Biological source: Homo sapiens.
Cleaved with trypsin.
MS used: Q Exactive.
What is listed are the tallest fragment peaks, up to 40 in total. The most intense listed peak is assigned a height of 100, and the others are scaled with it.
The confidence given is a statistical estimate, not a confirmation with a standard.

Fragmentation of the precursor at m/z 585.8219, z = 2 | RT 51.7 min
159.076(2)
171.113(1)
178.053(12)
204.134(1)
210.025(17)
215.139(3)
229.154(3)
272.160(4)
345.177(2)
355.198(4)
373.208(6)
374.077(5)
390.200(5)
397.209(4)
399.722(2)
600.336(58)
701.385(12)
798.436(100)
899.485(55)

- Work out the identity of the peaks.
  159.076 b2, 171.113 internal-GI, 204.134 y2, 215.139 internal-IT, 272.160 b3, 355.198 b4-H2O, 373.208 b4, 390.200 y4, 397.209 internal-TPTP, 399.722 y8 2+, 600.336 y6, 701.385 y7, 798.436 y8, 899.485 y9

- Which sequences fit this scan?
  TGITPTPLGEGK
Posterior probability: 99%
Other candidates: none close

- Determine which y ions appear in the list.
  y2, y4, y6, y7, y8 and y9.

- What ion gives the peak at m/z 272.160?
  mz=272.160; ion=b3; description=the first 3 residues (TGI), charge 1+